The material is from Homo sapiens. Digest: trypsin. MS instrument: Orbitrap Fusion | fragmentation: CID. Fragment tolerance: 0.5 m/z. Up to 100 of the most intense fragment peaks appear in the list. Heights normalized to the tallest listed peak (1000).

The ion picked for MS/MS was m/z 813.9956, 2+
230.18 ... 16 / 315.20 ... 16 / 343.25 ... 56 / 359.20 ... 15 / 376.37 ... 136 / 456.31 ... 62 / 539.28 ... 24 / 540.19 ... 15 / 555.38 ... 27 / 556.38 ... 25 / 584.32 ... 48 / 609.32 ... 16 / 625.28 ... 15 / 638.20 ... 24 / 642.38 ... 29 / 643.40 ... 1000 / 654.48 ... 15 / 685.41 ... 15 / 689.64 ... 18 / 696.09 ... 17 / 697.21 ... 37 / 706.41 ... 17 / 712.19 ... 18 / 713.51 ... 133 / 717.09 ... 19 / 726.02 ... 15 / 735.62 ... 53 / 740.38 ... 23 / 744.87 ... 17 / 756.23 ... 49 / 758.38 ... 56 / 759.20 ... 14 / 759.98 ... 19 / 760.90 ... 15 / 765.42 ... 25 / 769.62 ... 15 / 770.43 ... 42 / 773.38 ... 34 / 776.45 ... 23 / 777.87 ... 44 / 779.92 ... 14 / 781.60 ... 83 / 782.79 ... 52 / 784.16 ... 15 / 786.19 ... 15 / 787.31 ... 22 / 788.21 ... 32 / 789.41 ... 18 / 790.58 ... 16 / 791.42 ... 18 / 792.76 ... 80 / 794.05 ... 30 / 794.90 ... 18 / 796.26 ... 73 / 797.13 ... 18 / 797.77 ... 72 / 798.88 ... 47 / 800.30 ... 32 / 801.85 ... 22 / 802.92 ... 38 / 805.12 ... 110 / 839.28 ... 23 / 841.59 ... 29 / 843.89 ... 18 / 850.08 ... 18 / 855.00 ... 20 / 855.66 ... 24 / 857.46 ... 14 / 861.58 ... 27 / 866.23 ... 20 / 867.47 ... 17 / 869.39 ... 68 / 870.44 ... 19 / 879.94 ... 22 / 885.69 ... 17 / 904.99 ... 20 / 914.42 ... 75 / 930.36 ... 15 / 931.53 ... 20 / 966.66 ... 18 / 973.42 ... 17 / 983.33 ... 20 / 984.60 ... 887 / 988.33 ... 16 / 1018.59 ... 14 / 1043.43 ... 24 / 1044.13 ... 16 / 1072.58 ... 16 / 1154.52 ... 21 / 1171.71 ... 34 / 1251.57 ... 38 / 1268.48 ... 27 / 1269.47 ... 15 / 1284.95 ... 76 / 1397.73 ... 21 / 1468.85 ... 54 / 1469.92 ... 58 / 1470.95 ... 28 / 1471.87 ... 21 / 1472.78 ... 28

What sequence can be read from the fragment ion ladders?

A precursor at m/z 813.9956 with charge 2+ means a neutral mass of 1625.977 Da.

y ions in order from the C-terminus, measured from water plus a proton (19.018):
y1 376.37: +357.35 = K(+229.16)
y 643.40: +267.03 = a gap (residues unknown)
y 758.38: +114.98 = D
y 914.42: +156.04 = tentatively R, or G + V, order unknown
y 1043.43: +129.01 = E
y 1171.71: +128.28 = Q
How far from the last y ion to MH+? 455.27 = tentatively E + P, or L/I + L/I, after taking off the terminal +229.16, order unknown

The b-ion series, read from the N-terminus, with a start of 1.007 (one proton):
b1 343.25: +342.24 = L/I with the terminal +229.16
b2 456.31: +113.06 = L/I
b3 584.32: +128.01 = Q
b4 713.51: +129.19 = E
b5 770.43: +56.92 = G
b6 869.39: +98.96 = V
b7 984.60: +115.21 = D
b 1251.57: +266.97 = a gap (residues unknown)
The gap from the last b ion to the whole peptide (MH+, less water) is 357.40, which corresponds to K(+229.16)

Putting the steps together: (+229.16)-LLQEGVD[266.97 Da]K(+229.16). This is not a full sequence. L stands for leucine or isoleucine, which have the same mass.

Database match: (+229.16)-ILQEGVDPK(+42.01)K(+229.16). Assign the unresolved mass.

PK(+42.01) accounts for the 266.97 gap (calc. 267.158).
The whole peptide comes to 1625.976 Da, against 1625.977 measured.

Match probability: 99%
Matched peaks: 343.25: b1 | 376.37: y1 | 456.31: b2 | 584.32: b3 | 643.40: y3 | 713.51: b4 | 740.38: y4-H2O | 758.38: y4 | 759.20: y4 M+1 | 770.43: b5 | 805.12: prec-H2O++ | 841.59: a6 | 869.39: b6 | 870.44: b6 M+1 | 914.42: y6 | 984.60: b7 | 1043.43: y7 | 1154.52: y8-NH3 | 1171.71: y8 | 1251.57: b9